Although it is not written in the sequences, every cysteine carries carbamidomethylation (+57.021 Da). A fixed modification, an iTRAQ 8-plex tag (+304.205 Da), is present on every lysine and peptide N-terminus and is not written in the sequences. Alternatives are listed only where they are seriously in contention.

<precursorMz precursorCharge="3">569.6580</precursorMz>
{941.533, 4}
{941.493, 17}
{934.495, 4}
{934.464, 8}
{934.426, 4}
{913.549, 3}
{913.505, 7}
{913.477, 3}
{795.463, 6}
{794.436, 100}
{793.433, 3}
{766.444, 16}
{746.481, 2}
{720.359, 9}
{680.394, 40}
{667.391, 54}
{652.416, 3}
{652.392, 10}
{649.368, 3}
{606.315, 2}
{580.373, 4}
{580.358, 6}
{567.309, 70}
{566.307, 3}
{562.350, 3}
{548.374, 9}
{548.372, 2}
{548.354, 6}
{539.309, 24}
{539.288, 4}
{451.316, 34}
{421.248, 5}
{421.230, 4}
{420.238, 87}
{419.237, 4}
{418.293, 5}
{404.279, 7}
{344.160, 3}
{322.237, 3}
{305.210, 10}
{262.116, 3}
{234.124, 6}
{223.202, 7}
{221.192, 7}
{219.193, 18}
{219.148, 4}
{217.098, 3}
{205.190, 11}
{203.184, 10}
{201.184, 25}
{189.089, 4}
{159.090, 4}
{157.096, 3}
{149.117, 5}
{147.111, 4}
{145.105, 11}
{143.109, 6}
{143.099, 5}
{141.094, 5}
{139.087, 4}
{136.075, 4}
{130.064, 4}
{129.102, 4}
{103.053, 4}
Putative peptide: DFINFVSEK (0.99)
PTMs: only the fixed ones
Formula: C65[13C]14H123N17[15N]2O22
Calculated mass: 1705.9500 Da
Error: +1.2 ppm
Intensity explained: 63%
Backbone bonds with an ion: 8 of 8
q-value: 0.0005
Protein's organism: Felis catus
Neutral mass: 1705.952 Da
Residues the ladder does not order: none
Labelled peaks:
internal NF-CO	234.124
internal NF	262.116
tag ion	305.210
b(1)	420.238
y(1)	451.316
a(2)	539.309
y(2)-H2O	562.350
b(2)	567.309
y(2)	580.358
a(3)	652.392
y(3)	667.391
b(3)	680.394
b(4)	794.436
a(5)	913.505
b(5)	941.493

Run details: The sample was prepared from Felis catus. The sample: time: 7 days post-infection. Enzyme: trypsin. Measured on TripleTOF 5600.